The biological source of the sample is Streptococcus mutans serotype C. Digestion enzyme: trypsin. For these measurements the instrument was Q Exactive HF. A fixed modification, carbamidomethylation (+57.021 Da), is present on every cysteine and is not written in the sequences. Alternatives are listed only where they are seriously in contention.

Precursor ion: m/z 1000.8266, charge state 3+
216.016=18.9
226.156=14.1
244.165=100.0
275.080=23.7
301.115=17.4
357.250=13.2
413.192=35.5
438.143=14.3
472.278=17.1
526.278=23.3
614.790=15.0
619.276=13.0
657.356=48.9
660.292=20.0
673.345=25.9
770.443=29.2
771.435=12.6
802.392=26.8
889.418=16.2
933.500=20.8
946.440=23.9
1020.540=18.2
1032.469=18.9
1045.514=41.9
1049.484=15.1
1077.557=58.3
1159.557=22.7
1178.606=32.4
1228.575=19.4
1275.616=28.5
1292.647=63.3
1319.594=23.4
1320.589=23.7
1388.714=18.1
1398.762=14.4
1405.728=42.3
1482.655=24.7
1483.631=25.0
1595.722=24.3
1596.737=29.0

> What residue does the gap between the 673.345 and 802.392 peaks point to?
A difference of 129.047 is observed; it matches glutamate (E), residue mass 129.043.

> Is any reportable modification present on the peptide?
No, none to report.

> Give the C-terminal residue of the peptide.
Lysine, i.e. K.

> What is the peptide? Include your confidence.
FQHLFESGVNCYIINTGSYLGQDIPK
ID confidence: 0.99

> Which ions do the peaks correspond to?
244.165 -> y2, 1292.647 -> y12, 1077.557 -> y10, 657.356 -> y6, 1405.728 -> y13, 1045.514 -> b9, 413.192 -> b3, 1178.606 -> y11, 770.443 -> y7, 1596.737 -> b13 13C, 1275.616 -> y12-NH3, 802.392 -> b6, 673.345 -> b5, 1482.655 -> b12, 1595.722 -> b13, 946.440 -> b8, 1320.589 -> b11 13C, 275.080 -> int NC, 1319.594 -> b11, 526.278 -> b4, 1159.557 -> b10, 933.500 -> y8, 660.292 -> b11²⁺, 1020.540 -> y9, 1388.714 -> y13-NH3, 301.115 -> int GQD, 472.278 -> y4, 889.418 -> b7, 438.143 -> int NCY, 226.156 -> y2-H2O, 357.250 -> y3

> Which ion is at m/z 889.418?
The ion b7 accounts for m/z 889.418: the first 7 residues (FQHLFES), charge 1+.

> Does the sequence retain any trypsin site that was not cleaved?
None.